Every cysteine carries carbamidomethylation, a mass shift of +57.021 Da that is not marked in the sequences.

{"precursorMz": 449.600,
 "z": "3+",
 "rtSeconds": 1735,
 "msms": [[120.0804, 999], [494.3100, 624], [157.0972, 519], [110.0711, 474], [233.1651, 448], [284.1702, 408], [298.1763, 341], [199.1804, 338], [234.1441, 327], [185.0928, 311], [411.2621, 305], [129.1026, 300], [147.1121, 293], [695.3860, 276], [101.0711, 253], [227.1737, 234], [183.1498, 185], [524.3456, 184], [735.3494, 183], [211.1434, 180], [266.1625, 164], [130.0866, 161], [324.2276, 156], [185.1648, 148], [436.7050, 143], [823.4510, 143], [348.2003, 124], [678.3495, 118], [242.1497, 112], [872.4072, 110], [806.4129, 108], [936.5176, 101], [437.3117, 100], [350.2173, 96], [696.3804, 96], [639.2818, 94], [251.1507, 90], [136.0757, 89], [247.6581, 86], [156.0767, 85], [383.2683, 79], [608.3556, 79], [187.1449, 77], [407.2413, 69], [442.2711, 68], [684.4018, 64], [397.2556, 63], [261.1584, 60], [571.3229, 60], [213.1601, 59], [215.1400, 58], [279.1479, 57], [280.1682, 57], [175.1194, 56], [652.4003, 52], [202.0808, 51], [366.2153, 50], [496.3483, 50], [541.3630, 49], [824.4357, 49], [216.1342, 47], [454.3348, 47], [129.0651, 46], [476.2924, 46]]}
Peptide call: SPLLLQSNPIHK [high]
Formula: C61H103N17O17
Share of listed intensity explained: 65%
Backbone bonds with an ion: 10 of 11
Stretches of unproven order: S1-P2
Ions assigned: Q immonium at 101.0711, H immonium at 110.0711, y(1)-H2O at 129.1026, y(1)-NH3 at 130.0866, y(1) at 147.1121, a(2) at 157.0972, int. PL-CO at 183.1498, b(2) at 185.0928, int. LL-CO at 199.1804, int. SN at 202.0808, int. PL at 211.1434, int. LL at 227.1737, int. LQ at 242.1497, y(4)++ at 247.6581, int. IH at 251.1507, y(2)-H2O at 266.1625, b(3)-H2O at 280.1682, y(2) at 284.1702, b(3) at 298.1763, int. PLL at 324.2276, y(6)++ at 348.2003, a(4) at 383.2683, y(3) at 397.2556, b(4) at 411.2621, int. PLLL at 437.3117, y(4) at 494.3100, a(5) at 496.3483, b(5) at 524.3456, y(5) at 608.3556, b(6) at 652.4003, y(6)-NH3 at 678.3495, y(6) at 695.3860, y(7)-NH3 at 806.4129, y(7) at 823.4510, y(8) at 936.5176

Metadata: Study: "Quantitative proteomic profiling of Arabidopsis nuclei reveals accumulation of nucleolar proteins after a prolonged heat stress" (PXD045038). Material from Arabidopsis thaliana was analysed. Recorded for this sample: strain: Col-0; material: seedling nuclei; time: 15-day-old seedlings; medium: MS medium with 1% sucrose; extract: nuclear protein extract. Protease: trypsin. The peptides were measured on Q Exactive Plus.